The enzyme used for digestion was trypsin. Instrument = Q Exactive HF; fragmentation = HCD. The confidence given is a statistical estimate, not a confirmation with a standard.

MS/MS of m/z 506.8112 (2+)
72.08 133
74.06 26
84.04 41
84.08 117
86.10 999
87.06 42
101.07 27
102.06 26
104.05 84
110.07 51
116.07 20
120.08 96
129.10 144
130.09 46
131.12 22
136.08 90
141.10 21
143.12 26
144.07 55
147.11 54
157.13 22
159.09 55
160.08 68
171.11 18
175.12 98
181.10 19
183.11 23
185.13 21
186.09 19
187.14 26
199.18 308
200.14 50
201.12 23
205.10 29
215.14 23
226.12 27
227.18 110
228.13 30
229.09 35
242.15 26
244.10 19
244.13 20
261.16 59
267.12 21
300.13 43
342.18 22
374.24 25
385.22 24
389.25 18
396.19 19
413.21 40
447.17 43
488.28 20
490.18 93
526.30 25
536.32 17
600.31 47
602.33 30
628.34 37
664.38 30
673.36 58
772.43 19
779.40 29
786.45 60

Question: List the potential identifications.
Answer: LLLANNLNK
Estimated confidence: 0.99

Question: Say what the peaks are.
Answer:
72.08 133 n/a
74.06 26 n/a
84.04 41 n/a
84.08 117 imm. K-NH3
86.10 999 imm. L/I
87.06 42 imm. N
101.07 27 n/a
102.06 26 n/a
104.05 84 n/a
110.07 51 n/a
116.07 20 n/a
120.08 96 n/a
129.10 144 y1-H2O+
130.09 46 y1-NH3+
131.12 22 n/a
136.08 90 n/a
141.10 21 n/a
143.12 26 n/a
144.07 55 n/a
147.11 54 y1+
157.13 22 int(LA-CO)
159.09 55 n/a
160.08 68 n/a
171.11 18 n/a
175.12 98 n/a
181.10 19 n/a
183.11 23 n/a
185.13 21 int(LA)
186.09 19 int(AN)
187.14 26 n/a
199.18 308 a2+
200.14 50 int(NL-CO)
201.12 23 n/a
205.10 29 n/a
215.14 23 n/a
226.12 27 n/a
227.18 110 b2+
228.13 30 int(NL)
229.09 35 int(NN)
242.15 26 n/a
244.10 19 n/a
244.13 20 y2-NH3+
261.16 59 y2+
267.12 21 n/a
300.13 43 int(ANN)
342.18 22 int(NNL)
374.24 25 y3+
385.22 24 y7-NH3++
389.25 18 n/a
396.19 19 n/a
413.21 40 int(LANN)
447.17 43 n/a
488.28 20 y4+
490.18 93 n/a
526.30 25 n/a
536.32 17 n/a
600.31 47 n/a
602.33 30 y5+
628.34 37 n/a
664.38 30 n/a
673.36 58 y6+
772.43 19 n/a
779.40 29 n/a
786.45 60 y7+

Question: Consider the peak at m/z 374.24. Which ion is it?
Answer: At m/z 374.24: y3+, corresponding to the last 3 residues (LNK), charge 1+.